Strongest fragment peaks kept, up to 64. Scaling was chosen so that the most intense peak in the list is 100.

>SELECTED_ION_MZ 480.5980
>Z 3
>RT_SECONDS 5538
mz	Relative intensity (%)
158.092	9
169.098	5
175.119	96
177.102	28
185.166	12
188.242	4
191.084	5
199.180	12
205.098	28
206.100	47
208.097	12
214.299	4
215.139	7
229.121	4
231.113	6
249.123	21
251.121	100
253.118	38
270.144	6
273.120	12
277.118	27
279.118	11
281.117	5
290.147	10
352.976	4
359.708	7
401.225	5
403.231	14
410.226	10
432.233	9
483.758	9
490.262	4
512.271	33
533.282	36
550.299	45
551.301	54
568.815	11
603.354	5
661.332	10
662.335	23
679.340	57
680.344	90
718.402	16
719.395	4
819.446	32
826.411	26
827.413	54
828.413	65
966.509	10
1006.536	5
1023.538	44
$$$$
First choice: FGVIGFTK[+57.0215]TWAR (confidence 90%)
Modified residues: carbamidomethylation on K8
Molecular formula: C69H102N18O16
Explained intensity: 32%
Backbone bonds with an ion: 9 of 11
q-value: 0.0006
Protein's organism: Cupriavidus metallidurans
Neutral mass: 1438.772 Da
Order not fixed by the main ion series: F1-G2, W10-A11
Labelled peaks: y1 = 175.119, y8 = 1023.538, y4 = 533.282, y8++ = 512.271, y6 = 819.446, a2 = 177.102, b2 = 205.098, y5 = 718.402, y9++ = 568.815, y7 = 966.509, y6++ = 410.226, y3 = 432.233, y1-NH3 = 158.092, y7++ = 483.758, y5++ = 359.708, y6-H2O++ = 401.225

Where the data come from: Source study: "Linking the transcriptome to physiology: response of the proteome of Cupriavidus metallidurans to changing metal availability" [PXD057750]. Sampled organism(s): Cupriavidus metallidurans CH34. Cupriavidus metallidurans CH34 and its plasmid-free derivative AE104 were challenged with a toxic metal mix or starved of metals with EDTA and compared with untreated controls. Label-free bottom-up proteomics measured the proteome changes after 3 hours (1.5 cell duplications), in soluble and membrane fractions. Experimental condition: medium: Tris-buffered mineral salt medium with sodium gluconate. The proteins were cleaved with trypsin. Spectra were acquired by HCD fragmentation; the instrument was Orbitrap Exploris 480.